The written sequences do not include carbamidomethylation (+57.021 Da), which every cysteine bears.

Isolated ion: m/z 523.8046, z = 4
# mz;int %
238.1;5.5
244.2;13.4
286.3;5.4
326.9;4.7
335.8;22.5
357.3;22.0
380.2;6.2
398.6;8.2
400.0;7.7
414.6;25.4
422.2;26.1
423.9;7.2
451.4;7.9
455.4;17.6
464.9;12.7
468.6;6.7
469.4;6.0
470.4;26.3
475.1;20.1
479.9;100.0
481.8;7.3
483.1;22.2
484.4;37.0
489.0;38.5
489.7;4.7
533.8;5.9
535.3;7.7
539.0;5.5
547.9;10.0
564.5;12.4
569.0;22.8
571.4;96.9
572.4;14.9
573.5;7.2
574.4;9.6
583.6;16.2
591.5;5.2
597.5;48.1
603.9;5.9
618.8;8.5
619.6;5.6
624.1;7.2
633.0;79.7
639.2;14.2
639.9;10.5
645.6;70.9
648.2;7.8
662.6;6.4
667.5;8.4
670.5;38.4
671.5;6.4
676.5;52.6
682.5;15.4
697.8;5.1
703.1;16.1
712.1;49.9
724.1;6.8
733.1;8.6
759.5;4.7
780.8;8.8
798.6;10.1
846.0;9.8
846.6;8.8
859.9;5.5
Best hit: SAPVLRLEEVAEGAVTILPK
Certainty: near certain
Modifications: none | Formula: C94H162N24O29 | Calculated monoisotopic mass: 2091.1940 Da | Precursor error: -2.2 ppm | Matched intensity: 41% | Cleavages seen: 10 of 19 | Neutral mass: 2091.189 Da | Residues the ladder does not order: S1-A2, P3-V10, P19-K20
Interpreted peaks:
244.2 → y2
357.3 → y3
470.4 → y4
571.4 → y5
286.3 → y5^2
670.5 → y6
335.8 → y6^2
798.6 → y8
645.6 → y18^3
547.9 → b10^2
583.6 → b11^2
676.5 → b13^2
712.1 → b14^2
238.1 → b3-18
667.5 → b13-18^2
703.1 → b14-18^2
572.4 → y5 M+1
671.5 → y6 M+1

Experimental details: Organisms in this study: Mus musculus and Rattus norvegicus. Experimental condition: material: brain membrane fraction; treatment: affinity purification with anti-GRM4; method: Orbitrap Elite, CID top10. The proteins were cleaved with trypsin. Acquired with CID fragmentation. Fragments were measured at unit resolution, so match them within 0.5 m/z.